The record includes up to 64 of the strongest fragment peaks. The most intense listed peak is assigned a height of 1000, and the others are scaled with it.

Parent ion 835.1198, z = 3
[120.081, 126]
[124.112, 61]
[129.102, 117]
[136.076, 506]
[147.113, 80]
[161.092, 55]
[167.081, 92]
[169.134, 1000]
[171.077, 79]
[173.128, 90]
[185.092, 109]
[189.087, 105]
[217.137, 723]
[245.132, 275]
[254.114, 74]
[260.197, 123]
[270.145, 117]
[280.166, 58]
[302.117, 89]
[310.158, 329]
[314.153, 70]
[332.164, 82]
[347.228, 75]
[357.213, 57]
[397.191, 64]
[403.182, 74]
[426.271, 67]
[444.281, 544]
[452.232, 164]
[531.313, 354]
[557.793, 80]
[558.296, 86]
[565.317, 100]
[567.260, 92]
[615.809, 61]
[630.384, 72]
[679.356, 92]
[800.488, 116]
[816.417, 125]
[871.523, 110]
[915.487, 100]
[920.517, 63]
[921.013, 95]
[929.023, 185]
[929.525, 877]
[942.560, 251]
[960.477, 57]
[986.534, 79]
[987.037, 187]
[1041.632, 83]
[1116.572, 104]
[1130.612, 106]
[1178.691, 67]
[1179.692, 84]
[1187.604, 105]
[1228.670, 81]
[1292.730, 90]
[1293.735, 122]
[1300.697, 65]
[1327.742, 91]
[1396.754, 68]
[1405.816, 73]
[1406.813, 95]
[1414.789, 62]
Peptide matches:
* LMSTVDPK(bio)LNHVAAGLVSPSLK: probable, 90%
Modified residues: biotinylation on K8 | Calculated monoisotopic mass: 2502.3338 Da | Mass error: +1.5 ppm | Intensity explained: 48% | Protein: Serine and arginine-rich splicing factor 11 (Srsf11, E9Q6E5) | Residues: 218-239 | Neutral mass: 2502.338 Da | Order not shown by the fragments: L1-M2, T4-V5, P7-K8, G15-L16
Fragment annotation: 129.102 y1-H2O | 147.113 y1 | 217.137 a2 | 245.132 b2 | 260.197 y2 | 314.153 b3-H2O | 332.164 b3 | 347.228 y3 | 357.213 GLVS internal | 403.182 STVD internal | 426.271 y4-H2O | 444.281 y4 | 531.313 y5 | 565.317 PK(bio)L internal | 567.260 DPK(bio) internal | 630.384 y6 | 679.356 PK(bio)LN internal | 800.488 y8 | 816.417 PK(bio)LNH internal | 871.523 y9 | 915.487 PK(bio)LNHV internal | 920.517 y16-NH3²⁺ | 921.013 y16-NH3²⁺ isotope | 929.023 y16²⁺ | 942.560 y10 | 986.534 y17²⁺ | 1041.632 y11 | 1178.691 y12 | 1179.692 y12 isotope | 1292.730 y13 | 1293.735 y13 isotope | 1405.816 y14 | 1406.813 y14 isotope

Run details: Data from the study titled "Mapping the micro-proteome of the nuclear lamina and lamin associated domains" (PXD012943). Derived from Mus musculus. Protein digestion was performed with trypsin. Fragmentation was carried out by HCD, with LTQ Orbitrap as the instrument.